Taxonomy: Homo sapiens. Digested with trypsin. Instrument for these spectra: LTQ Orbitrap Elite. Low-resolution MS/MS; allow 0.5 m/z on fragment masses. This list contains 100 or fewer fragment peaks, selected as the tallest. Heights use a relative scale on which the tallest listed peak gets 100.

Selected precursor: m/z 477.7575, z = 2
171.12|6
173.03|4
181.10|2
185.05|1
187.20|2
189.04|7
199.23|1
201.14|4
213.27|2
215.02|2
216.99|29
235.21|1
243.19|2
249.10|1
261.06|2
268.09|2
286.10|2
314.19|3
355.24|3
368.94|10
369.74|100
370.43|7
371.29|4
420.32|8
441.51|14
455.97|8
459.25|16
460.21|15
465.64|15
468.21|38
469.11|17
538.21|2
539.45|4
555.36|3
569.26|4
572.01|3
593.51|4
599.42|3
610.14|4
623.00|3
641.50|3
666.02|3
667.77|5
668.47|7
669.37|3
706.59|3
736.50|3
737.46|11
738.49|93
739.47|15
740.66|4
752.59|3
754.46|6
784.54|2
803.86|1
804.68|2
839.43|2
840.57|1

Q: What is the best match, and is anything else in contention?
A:
1) TDPVDIYK(+4.03)	0.85
2) another sequence or form	0.15

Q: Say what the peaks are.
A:
ion	m/z
a2	189.04
b2	216.99
a3	286.10
y6++	369.74
y6	738.49
y6 isotope	739.47

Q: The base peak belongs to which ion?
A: m/z 369.74 is identified as y6++, representing the last 6 residues (PVDIYK), charge 2+.